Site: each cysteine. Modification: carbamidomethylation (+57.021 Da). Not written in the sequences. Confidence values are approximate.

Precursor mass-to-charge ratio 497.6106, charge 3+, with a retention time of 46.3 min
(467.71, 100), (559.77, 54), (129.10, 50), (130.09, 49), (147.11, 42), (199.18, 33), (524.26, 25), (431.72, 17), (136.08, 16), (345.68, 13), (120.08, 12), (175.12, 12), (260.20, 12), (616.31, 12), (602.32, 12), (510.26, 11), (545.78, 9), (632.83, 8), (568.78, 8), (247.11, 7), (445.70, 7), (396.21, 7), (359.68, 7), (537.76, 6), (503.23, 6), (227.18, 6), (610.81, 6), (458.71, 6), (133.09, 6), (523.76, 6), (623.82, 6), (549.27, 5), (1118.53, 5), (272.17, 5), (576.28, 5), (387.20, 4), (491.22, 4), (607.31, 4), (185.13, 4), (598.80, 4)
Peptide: LILGPGETDIALLK, carrying a potassium ion in place of a proton (+37.956 Da) at an undetermined site (confidence 0.40)
Measured neutral mass: 1489.810 Da
Fragment matches:
(467.71, 100) ?, (559.77, 54) ?, (129.10, 50) y(1)-H2O, (130.09, 49) y(1)-NH3, (147.11, 42) y(1), (199.18, 33) a(2), (524.26, 25) ?, (431.72, 17) ?, (136.08, 16) ?, (345.68, 13) ?, (120.08, 12) ?, (175.12, 12) ?, (260.20, 12) y(2), (616.31, 12) ?, (602.32, 12) ?, (510.26, 11) ?, (545.78, 9) ?, (632.83, 8) y(12)++, (568.78, 8) ?, (247.11, 7) ?, (445.70, 7) ?, (396.21, 7) ?, (359.68, 7) ?, (537.76, 6) ?, (503.23, 6) ?, (227.18, 6) b(2), (610.81, 6) ?, (458.71, 6) ?, (133.09, 6) ?, (523.76, 6) ?, (623.82, 6) y(12)-H2O++, (549.27, 5) ?, (1118.53, 5) b(11), (272.17, 5) ?, (576.28, 5) y(11)++, (387.20, 4) ?, (491.22, 4) ?, (607.31, 4) ?, (185.13, 4) ?, (598.80, 4) ?

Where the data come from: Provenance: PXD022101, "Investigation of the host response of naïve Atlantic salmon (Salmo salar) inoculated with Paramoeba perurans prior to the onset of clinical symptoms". Organism of origin: Salmo salar. Recorded for this sample: material: blood serum. Proteins were cut into peptides with trypsin. Mass spectrometer Q Exactive, fragmentation HCD.